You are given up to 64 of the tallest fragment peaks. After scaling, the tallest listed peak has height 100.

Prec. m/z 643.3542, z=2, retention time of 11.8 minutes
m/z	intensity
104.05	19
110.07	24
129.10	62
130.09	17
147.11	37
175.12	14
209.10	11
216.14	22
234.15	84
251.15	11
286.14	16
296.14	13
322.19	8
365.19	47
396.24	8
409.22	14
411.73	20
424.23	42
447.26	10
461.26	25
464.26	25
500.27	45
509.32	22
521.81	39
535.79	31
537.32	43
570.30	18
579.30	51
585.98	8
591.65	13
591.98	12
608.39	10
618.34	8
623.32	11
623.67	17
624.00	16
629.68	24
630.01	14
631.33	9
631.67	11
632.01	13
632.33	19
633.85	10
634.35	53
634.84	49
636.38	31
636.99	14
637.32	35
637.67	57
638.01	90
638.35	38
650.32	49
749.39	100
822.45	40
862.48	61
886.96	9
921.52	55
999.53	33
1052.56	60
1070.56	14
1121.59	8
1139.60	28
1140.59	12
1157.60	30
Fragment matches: 749.39 y7, 234.15 y2, 129.10 y1-H2O, 862.48 y8, 1052.56 b10, 921.52 b9, 634.35 prec-H2O 2+, 579.30 y11 2+, 634.84 prec-NH3 2+, 650.32 y6, 365.19 y3, 500.27 y9 2+, 537.32 b5, 424.23 b4, 822.45 b8, 147.11 y1, 999.53 y9, 636.38 b6, 535.79 y10 2+, 1157.60 y11, 1139.60 b11, 464.26 y4, 461.26 b9 2+, 110.07 imm H, 216.14 b2, 509.32 a5, 411.73 b8 2+, 104.05 imm M, 570.30 b11 2+, 130.09 y1-NH3, 286.14 VGE internal, 409.22 SAHI internal, 296.14 SAH internal, 1140.59 y11-NH3, 209.10 AH internal, 251.15 HI internal, 608.39 a6, 396.24 a4, 322.19 AHI internal, 1121.59 b11-H2O
Peptide: KSAHIVGEVMSK, firm, 99%
Calculated mass: 1284.6860 Da | Precursor mass error: +6.1 ppm | Intensity explained: 72% | Backbone bonds with an ion: 10 of 11 | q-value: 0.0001 | Source protein: DNA gyrase subunit A (gyrA, A0A1M6D0Y0) | Precursor neutral mass: 1284.694 Da | Order taken from the database: G7-E8

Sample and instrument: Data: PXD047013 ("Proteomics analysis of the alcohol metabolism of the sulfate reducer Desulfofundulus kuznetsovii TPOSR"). The biological source of the sample is Desulfofundulus sp. TPOSR. Digest: trypsin. Acquisition: HCD on Orbitrap Exploris 480.